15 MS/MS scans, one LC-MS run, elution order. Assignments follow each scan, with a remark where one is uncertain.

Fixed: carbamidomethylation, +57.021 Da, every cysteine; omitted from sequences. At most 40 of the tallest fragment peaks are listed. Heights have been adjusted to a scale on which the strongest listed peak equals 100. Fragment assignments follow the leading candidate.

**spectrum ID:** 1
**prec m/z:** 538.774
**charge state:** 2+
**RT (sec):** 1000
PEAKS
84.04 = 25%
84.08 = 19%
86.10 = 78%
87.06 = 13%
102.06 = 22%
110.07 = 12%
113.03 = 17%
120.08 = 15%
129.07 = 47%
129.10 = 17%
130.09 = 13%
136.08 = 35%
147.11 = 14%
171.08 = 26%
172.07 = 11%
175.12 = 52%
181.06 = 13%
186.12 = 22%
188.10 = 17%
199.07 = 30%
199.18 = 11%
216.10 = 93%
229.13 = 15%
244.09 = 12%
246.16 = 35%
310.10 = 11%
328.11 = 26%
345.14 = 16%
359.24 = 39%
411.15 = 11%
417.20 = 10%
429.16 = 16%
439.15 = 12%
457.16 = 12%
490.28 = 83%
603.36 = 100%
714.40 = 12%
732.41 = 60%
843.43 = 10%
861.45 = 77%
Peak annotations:
y1 175.12
y2 246.16
y3 359.24
y4 490.28
y5 603.36
y6 732.41
y7 861.45
b2 216.10
b3 345.14
y2-NH3 229.13
y6-H2O 714.40
y7-H2O 843.43
b2-NH3 199.07
b3-NH3 328.11
b4-NH3 457.16
a2 188.10
int(NE) 244.09
imm E-H2O 84.04
imm L/I 86.10
imm N 87.06
imm E 102.06
Possible identities:
1) TNEELMIAR - 99%
Precursor neutral mass: 1075.533 Da

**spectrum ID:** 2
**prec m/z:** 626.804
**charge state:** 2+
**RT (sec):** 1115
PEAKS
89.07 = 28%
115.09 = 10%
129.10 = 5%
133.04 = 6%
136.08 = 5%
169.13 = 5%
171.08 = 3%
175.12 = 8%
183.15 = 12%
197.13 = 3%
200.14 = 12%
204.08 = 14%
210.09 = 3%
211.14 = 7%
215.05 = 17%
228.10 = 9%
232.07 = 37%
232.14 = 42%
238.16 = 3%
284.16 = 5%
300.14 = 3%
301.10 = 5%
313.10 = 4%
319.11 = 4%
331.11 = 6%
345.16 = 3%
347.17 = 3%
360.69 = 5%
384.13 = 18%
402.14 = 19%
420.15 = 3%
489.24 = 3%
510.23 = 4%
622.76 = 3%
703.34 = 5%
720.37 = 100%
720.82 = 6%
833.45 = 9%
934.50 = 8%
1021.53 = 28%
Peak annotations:
y1 175.12
y2 232.14
y3 347.17
y4 510.23
y6 720.37
y6(2+) 360.69
y7 833.45
y8 934.50
y9 1021.53
b2 232.07
b3 319.11
b4 420.15
y6-NH3 703.34
b3-H2O 301.10
b4-H2O 402.14
a2 204.08
int(IP-CO) 183.15
int(IP) 211.14
int(PLYD) 489.24
imm C(cam) 133.04
imm Y 136.08
Possible identities:
1) ACSTIPLYDGR - 99%
Taxon: Methanothermobacter thermautotrophicus
Precursor neutral mass: 1251.593 Da

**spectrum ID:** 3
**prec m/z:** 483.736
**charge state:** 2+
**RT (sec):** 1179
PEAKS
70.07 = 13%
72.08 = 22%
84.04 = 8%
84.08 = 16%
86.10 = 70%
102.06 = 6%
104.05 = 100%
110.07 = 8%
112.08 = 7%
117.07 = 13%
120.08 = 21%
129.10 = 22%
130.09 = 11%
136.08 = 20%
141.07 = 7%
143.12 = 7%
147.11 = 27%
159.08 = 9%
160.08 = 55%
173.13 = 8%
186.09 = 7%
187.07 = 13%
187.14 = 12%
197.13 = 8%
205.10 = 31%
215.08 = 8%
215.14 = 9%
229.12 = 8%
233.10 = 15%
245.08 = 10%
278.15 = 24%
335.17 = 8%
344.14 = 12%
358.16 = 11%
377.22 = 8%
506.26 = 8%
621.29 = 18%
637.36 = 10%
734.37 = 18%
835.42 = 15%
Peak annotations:
y1 147.11
y2 278.15
y3 377.22
y4 506.26
y5 621.29
y6 734.37
y7 835.42
b2 233.10
y1-H2O 129.10
y1-NH3 130.09
b2-H2O 215.08
a2 205.10
int(TI-CO) 187.14
int(TI-H2O) 197.13
int(TI) 215.14
int(ID) 229.12
int(DE) 245.08
int(DEV) 344.14
int(IDE) 358.16
imm V 72.08
imm E-H2O 84.04
imm K-NH3 84.08
imm L/I 86.10
imm E 102.06
imm M 104.05
Possible identities:
1) MTIDEVMK - 99%
Taxon: Coprothermobacter proteolyticus
Precursor neutral mass: 965.457 Da

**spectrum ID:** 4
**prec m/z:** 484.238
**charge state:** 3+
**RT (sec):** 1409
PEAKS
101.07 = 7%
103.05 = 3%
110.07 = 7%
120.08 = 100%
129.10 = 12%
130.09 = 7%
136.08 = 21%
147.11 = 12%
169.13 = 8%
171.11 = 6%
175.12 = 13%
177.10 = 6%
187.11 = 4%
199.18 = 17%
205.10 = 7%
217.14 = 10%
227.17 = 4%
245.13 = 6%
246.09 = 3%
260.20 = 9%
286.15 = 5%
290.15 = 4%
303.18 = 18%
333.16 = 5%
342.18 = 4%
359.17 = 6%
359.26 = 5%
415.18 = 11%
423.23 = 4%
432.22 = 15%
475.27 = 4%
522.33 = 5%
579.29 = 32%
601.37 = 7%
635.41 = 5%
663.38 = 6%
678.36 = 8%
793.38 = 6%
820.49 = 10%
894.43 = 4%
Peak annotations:
y1 175.12
y2 303.18
y3 432.22
y4 579.29
y4(2+) 290.15
y5 678.36
y6 793.38
y7 894.43
b2 245.13
b3 359.17
y2-NH3 286.15
a2 217.14
int(MN) 246.09
int(PTTD) 415.18
imm Q 101.07
imm F 120.08
Possible identities:
1) IMNPTTDVFEQR - 99%
Taxon: Acetivibrio thermocellus
Precursor neutral mass: 1449.692 Da

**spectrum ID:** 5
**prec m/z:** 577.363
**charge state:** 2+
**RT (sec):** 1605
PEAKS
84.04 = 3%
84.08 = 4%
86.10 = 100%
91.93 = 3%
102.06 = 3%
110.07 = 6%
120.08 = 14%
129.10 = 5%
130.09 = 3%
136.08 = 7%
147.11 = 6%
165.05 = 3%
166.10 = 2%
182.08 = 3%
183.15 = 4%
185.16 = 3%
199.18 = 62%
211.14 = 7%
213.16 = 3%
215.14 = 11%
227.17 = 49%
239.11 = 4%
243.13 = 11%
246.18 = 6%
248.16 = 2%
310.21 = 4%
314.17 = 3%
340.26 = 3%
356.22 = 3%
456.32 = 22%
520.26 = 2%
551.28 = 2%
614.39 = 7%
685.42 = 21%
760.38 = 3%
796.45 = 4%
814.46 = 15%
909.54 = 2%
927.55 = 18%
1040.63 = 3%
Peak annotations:
y1 147.11
y2 246.18
y4 456.32
y6 614.39
y7 685.42
y8 814.46
y9 927.55
y10 1040.63
b2 227.17
b3 340.26
y1-H2O 129.10
y1-NH3 130.09
y8-H2O 796.45
y9-H2O 909.54
a2 199.18
int(PL-CO) 183.15
int(LV-CO) 185.16
int(PL) 211.14
int(LV) 213.16
int(LE-CO) 215.14
int(LE) 243.13
int(PLV) 310.21
int(LEA) 314.17
int(LLE) 356.22
imm E-H2O 84.04
imm K-NH3 84.08
imm L/I 86.10
imm E 102.06
Possible identities:
1) ILLEAGTPLVK - 99%
Taxon: Methanothermobacter thermautotrophicus
Precursor neutral mass: 1152.711 Da

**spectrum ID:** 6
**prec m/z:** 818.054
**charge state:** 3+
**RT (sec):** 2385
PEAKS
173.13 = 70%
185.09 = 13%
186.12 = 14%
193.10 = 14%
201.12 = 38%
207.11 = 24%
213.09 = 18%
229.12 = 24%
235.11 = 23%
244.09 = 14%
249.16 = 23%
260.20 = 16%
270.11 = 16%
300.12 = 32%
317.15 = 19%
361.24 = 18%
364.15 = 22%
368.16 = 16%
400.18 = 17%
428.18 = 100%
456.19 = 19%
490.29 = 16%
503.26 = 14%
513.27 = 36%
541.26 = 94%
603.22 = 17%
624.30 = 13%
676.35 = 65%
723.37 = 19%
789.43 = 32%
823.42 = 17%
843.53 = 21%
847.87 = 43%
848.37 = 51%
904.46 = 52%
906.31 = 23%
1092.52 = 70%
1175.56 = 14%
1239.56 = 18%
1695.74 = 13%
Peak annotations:
b3 368.16
a2 193.10
Possible identities:
1) GYFVASSTEEFNEKIDSMLER - 60%
Precursor neutral mass: 2451.140 Da

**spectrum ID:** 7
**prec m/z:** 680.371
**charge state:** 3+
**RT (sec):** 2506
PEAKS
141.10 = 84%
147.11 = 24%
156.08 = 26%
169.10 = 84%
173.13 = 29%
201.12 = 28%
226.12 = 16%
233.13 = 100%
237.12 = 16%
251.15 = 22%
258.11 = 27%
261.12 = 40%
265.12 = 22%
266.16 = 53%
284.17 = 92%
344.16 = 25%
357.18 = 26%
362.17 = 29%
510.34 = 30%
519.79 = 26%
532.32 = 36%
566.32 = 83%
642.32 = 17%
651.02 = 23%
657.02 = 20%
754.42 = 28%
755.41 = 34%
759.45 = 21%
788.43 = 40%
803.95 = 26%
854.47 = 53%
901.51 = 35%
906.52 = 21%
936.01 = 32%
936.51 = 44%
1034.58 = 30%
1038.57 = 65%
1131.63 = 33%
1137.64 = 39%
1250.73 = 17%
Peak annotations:
y1 147.11
y2 284.17
y4 510.34
y6 788.43
y7 901.51
y8 1038.57
y8(2+) 519.79
y9 1137.64
y10 1250.73
y12(2+) 754.42
y13(2+) 803.95
y14(2+) 854.47
y15(2+) 936.01
b2 169.10
y2-H2O 266.16
a2 141.10
int(TV-CO) 173.13
int(TV) 201.12
int(PY-CO) 233.13
int(YT-CO) 237.12
int(HL) 251.15
int(EQ) 258.11
int(PY) 261.12
int(YT) 265.12
int(PYT-H2O) 344.16
int(VEQ) 357.18
int(PYT) 362.17
y15(2+) M+1 936.51
Possible identities:
1) APYTVEQIVHLYDLLHK - 99%
Taxon: Acetivibrio thermocellus
Precursor neutral mass: 2038.091 Da

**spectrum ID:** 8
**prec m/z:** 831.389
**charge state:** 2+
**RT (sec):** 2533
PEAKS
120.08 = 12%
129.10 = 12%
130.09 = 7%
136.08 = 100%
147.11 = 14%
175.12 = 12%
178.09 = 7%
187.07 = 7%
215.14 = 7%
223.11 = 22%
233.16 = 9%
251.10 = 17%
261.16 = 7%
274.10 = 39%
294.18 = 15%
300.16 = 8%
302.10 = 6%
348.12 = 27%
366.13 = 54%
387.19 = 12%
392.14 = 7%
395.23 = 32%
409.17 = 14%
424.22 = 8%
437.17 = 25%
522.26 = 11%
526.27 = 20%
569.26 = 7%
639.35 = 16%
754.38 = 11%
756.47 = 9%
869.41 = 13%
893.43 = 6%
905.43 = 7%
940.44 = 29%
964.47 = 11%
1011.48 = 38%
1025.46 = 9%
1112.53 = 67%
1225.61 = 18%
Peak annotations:
y1 147.11
y2 294.18
y3 395.23
y4 526.27
y5 639.35
y6 754.38
y7 869.41
y8 940.44
y9 1011.48
y10 1112.53
y11 1225.61
b2 251.10
b3 366.13
b4 437.17
y1-H2O 129.10
y1-NH3 130.09
b3-H2O 348.12
a2 223.11
a4 409.17
int(DA) 187.07
int(LT) 215.14
int(SDA) 274.10
int(DAL) 300.16
int(ADD) 302.10
int(SDAL) 387.19
imm F 120.08
imm Y 136.08
Possible identities:
1) YSDALTAADDLMTFK - 99%
Taxon: Acetivibrio thermocellus
Precursor neutral mass: 1660.763 Da

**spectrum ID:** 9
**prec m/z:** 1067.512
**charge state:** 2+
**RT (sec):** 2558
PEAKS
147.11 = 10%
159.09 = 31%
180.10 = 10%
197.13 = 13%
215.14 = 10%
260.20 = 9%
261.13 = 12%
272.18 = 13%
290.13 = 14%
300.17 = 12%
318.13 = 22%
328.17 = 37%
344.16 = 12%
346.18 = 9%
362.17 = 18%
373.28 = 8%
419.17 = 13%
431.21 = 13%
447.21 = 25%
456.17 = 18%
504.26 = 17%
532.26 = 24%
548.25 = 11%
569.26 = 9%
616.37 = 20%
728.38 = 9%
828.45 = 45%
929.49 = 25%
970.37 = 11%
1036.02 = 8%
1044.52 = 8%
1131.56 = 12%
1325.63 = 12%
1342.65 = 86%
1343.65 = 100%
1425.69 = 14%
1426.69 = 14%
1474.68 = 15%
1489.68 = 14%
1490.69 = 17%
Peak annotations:
y1 147.11
y2 260.20
y3 373.28
y5 616.37
y7 828.45
y8 929.49
y9 1044.52
y10 1131.56
y12 1342.65
y13 1489.68
b2 215.14
b3 346.18
b4 532.26
y12-NH3 1325.63
y13-CH4SO 1425.69
b2-H2O 197.13
b3-H2O 328.17
b6-CH4SO 728.38
a4 504.26
int(IM(+15.99)) 261.13
int(WI-CO) 272.18
int(MW-CO) 290.13
int(WI) 300.17
int(MW) 318.13
int(TMW) 419.17
int(MWI) 431.21
int(WIM(+15.99)) 447.21
int(PDQD) 456.17
int(PDQDL) 569.26
imm W 159.09
y12 M+1 1343.65
y13-CH4SO M+1 1426.69
y13 M+1 1490.69
Possible identities:
1) LTMWIM(+15.99)PNSDTPDQDLLK - 99%
Taxon: Acetivibrio thermocellus
Precursor neutral mass: 2133.009 Da

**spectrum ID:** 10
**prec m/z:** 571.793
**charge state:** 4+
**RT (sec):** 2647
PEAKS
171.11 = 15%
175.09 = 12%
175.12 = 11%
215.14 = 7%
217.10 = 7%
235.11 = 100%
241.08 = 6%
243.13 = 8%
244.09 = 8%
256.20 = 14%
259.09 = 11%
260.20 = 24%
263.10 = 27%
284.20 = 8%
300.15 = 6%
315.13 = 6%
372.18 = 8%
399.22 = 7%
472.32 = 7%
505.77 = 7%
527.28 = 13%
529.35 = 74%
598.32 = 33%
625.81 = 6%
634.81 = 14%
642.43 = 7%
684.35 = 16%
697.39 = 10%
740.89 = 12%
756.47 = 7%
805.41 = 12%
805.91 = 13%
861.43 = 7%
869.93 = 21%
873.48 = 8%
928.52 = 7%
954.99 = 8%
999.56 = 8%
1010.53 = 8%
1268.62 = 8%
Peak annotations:
y2 260.20
y7 873.48
y8 1010.53
y8(2+) 505.77
y10 1268.62
y10(2+) 634.81
y11(2+) 684.35
y12(2+) 740.89
y13(2+) 805.41
y14(2+) 869.93
y16(2+) 954.99
b2 263.10
y10-H2O(2+) 625.81
a2 235.11
int(LG) 171.11
int(IE-CO) 215.14
int(EE-H2O) 241.08
int(IE) 243.13
int(EE) 259.09
int(LGI) 284.20
int(GIE) 300.15
int(IEE) 372.18
y13(2+) M+1 805.91
Possible identities:
1) DFLGIEELVEEHNIRDDLK - 99%
Taxon: Acetivibrio thermocellus
Precursor neutral mass: 2283.143 Da

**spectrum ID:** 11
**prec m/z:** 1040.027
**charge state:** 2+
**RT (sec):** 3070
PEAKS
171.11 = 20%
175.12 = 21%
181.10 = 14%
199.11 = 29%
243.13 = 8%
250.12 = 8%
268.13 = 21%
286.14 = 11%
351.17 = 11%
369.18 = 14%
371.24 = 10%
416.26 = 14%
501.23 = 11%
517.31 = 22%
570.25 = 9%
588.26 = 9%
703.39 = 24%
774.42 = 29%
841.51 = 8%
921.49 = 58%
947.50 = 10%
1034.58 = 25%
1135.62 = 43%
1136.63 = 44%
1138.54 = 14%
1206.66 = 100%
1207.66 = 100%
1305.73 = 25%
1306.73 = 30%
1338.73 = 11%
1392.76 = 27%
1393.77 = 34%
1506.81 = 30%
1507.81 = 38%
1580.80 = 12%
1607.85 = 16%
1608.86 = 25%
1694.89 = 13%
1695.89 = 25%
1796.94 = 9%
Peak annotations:
y1 175.12
y4 416.26
y5 517.31
y6 703.39
y7 774.42
y8 921.49
y9 1034.58
y10 1135.62
y11 1206.66
y12 1305.73
y13 1392.76
y14 1506.81
y15 1607.85
y16 1694.89
int(VA) 171.11
int(PT-H2O) 181.10
int(PT) 199.11
int(PTS-H2O) 268.13
int(PTS) 286.14
int(PTSTN) 501.23
int(PTSTNS) 588.26
y10 M+1 1136.63
y11 M+1 1207.66
y12 M+1 1306.73
y13 M+1 1393.77
y14 M+1 1507.81
y15 M+1 1608.86
y16 M+1 1695.89
Possible identities:
1) GEPTSTNSVATIFAWTGALR - 99%
Taxon: Thermoclostridium stercorarium
Precursor neutral mass: 2078.039 Da

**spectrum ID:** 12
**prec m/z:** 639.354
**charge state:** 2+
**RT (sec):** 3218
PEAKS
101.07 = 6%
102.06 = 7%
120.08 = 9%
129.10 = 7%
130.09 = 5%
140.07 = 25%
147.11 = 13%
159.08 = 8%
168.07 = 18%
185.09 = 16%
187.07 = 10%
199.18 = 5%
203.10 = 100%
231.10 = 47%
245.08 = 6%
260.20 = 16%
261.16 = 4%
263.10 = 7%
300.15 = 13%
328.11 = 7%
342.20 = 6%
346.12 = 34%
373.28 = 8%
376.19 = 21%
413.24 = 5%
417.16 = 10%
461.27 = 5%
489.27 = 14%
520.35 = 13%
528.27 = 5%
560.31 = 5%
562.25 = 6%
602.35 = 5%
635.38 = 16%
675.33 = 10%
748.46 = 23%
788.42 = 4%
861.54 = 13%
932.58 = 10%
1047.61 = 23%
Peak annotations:
y1 147.11
y2 260.20
y3 373.28
y4 520.35
y5 635.38
y6 748.46
y7 861.54
y8 932.58
y9 1047.61
b2 231.10
b3 346.12
b4 417.16
y1-H2O 129.10
y1-NH3 130.09
b3-H2O 328.11
a2 203.10
int(DA-CO) 159.08
int(DA) 187.07
int(ED) 245.08
int(FL) 261.16
int(DF) 263.10
int(DAL) 300.15
int(LID) 342.20
int(IDF) 376.19
int(DALI) 413.24
int(LIDF) 489.27
imm E 102.06
imm F 120.08
Possible identities:
1) TEDALIDFLLK - 99%
Taxon: Acetivibrio thermocellus
Precursor neutral mass: 1276.693 Da

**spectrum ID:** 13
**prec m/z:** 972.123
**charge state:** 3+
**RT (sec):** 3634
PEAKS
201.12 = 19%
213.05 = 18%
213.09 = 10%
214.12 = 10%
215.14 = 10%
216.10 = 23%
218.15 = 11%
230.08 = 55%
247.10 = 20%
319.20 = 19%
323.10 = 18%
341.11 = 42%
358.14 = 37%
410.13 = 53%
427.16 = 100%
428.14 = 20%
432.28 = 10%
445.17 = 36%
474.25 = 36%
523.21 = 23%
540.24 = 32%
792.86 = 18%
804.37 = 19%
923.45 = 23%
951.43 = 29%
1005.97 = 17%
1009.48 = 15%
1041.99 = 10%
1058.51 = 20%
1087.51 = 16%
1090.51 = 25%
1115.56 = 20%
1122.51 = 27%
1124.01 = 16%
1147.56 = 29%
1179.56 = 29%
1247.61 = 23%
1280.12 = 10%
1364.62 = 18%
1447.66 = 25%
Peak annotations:
y2 218.15
y3 319.20
y4 432.28
y8 923.45
y11 1364.62
y18(2+) 1122.51
b2 230.08
b3 358.14
b4 445.17
y2-NH3 201.12
y12-CH4SO 1447.66
y18-CH4SO(2+) 1090.51
b2-NH3 213.05
b3-NH3 341.11
b4-H2O 427.16
b4-NH3 428.14
b5-H2O 540.24
int(LT) 215.14
int(QS) 216.10
Possible identities:
1) DNQSIIYATFLHM(+15.99)FMYNTEM(+15.99)LTAK - 75%
2) DNQSIIYATFLHMFM(+15.99)YNTEM(+15.99)LTAK - 10%
Taxon: Acetivibrio thermocellus
Precursor neutral mass: 2913.347 Da

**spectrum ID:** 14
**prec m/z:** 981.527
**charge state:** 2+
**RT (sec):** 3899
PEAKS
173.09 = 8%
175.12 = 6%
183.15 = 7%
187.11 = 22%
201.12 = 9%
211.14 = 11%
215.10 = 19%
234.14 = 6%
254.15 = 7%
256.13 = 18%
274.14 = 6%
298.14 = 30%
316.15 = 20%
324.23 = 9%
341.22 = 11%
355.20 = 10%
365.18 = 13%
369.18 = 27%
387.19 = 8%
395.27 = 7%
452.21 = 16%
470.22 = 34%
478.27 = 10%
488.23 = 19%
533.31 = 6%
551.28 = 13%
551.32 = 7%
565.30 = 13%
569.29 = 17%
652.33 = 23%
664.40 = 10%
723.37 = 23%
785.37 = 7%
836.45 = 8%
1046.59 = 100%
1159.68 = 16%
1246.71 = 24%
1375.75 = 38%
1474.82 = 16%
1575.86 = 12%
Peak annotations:
y2 234.14
y3 365.18
y4 478.27
y5 565.30
y6 652.33
y7 723.37
y8 836.45
y10 1046.59
y11 1159.68
y12 1246.71
y13 1375.75
y14 1474.82
y15 1575.86
b2 215.10
b3 316.15
b4 387.19
b5 488.23
b3-H2O 298.14
b4-H2O 369.18
b5-H2O 470.22
b6-H2O 569.29
b8-H2O 785.37
a2 187.11
int(TA) 173.09
int(LP-CO) 183.15
int(VT) 201.12
int(LP) 211.14
int(TAT-H2O) 256.13
int(TAT) 274.14
int(LPL) 324.23
int(PLIA) 395.27
Possible identities:
1) DVTATVESLPLIASSIMSK - 99%
Taxon: Coprothermobacter proteolyticus
Precursor neutral mass: 1961.039 Da

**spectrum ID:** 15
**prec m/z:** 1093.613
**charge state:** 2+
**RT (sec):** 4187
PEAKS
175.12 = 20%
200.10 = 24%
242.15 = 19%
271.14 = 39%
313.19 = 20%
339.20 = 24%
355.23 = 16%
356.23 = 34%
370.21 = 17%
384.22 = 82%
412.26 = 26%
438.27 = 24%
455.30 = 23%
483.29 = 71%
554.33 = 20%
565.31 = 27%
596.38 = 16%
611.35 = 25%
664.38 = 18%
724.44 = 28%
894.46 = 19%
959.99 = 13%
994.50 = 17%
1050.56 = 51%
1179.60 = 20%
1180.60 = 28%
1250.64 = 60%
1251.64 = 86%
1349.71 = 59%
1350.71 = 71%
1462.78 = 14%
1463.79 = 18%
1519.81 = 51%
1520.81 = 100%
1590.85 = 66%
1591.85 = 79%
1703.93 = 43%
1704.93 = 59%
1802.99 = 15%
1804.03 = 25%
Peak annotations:
y1 175.12
y4 565.31
y5 664.38
y7 894.46
y9 1050.56
y10 1179.60
y11 1250.64
y12 1349.71
y13 1462.78
y14 1519.81
y15 1590.85
y16 1703.93
y17 1802.99
b3 200.10
b4 271.14
b5 384.22
b6 483.29
b7 596.38
b9 724.44
a5 356.23
a6 455.30
int(IAG) 242.15
int(GAAL) 313.19
int(AALV) 355.23
y10 M+1 1180.60
y11 M+1 1251.64
y12 M+1 1350.71
y13 M+1 1463.79
y15 M+1 1591.85
y16 M+1 1704.93
Possible identities:
1) AGAALVIAGLVAEGVTEVYNIR - 99%
Taxon: Acetivibrio thermocellus
Precursor neutral mass: 2185.211 Da

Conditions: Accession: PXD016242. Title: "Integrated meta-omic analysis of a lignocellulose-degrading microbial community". Protease used: trypsin. Recorded with HCD fragmentation (instrument: Q Exactive).